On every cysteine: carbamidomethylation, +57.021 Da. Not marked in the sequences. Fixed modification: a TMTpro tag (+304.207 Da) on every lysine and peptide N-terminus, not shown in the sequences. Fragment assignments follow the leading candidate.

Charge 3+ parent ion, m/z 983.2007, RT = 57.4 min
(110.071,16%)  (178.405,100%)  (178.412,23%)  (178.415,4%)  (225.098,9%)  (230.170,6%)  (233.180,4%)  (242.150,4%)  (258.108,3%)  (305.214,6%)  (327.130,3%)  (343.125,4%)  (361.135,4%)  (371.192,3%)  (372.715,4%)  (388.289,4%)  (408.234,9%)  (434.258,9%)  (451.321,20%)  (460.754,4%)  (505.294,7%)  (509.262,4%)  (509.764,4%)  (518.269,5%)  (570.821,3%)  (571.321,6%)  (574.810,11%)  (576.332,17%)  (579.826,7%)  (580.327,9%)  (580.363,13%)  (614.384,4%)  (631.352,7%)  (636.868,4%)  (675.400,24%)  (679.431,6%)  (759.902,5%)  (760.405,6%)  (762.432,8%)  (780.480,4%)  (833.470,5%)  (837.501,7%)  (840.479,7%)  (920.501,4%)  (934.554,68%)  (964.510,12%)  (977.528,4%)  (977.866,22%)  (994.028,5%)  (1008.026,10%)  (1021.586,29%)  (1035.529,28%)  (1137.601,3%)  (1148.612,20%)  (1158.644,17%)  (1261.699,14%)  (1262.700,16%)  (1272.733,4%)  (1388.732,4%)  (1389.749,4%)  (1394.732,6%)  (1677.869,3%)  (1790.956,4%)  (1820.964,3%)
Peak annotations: y_1 +K = 451.321, y_2 +E = 580.363, y_3 +V = 679.431, y_4 +T = 780.480, y_5 +G = 837.501, y_6 +P = 934.554, y_7 +S = 1021.586, y_8 +H = 1158.644, y_8²⁺ = 579.826, b_1 +E = 434.258, b_2 +A = 505.294, b_3 +A = 576.332, b_4 +V = 675.400, b_5 +S = 762.432, b_6 +A = 833.470, b_7 +S = 920.501, b_8 +D = 1035.529, b_9 +I = 1148.612, b_10 +L = 1261.699, b_11 +Q = 1389.749, y_8-H2O²⁺ = 570.821, prec-NH3³⁺ = 977.528, internal-HS = 225.098, internal-LQ = 242.150, internal-QE = 258.108, internal-SASD = 361.135, internal-LQE = 371.192, imm H = 110.071, cleaved tag = 305.214, y_8²⁺ iso1 = 580.327, b_10 iso1 = 1262.700
Match: EAAVSASDILQESAIHSPGTVEK [99%]
Modifications: only the fixed ones
Chemical formula: C115[13C]14H213N29[15N]4O44
Theoretical neutral mass: 2946.5795 Da
Mass error: +0.3 ppm
Matched intensity: 56%
Backbone bonds with an ion: 19 of 22
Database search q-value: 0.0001
Protein: Protein CUSTOS (CUSTOS, Q96C57)
Residues: 163-185
Neutral mass: 2946.580 Da

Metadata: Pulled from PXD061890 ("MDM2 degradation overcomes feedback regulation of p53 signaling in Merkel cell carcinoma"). The biological source of the sample is Homo sapiens. The proteins had been digested by trypsin. Fragment spectra were generated by HCD and measured on Orbitrap Fusion Lumos.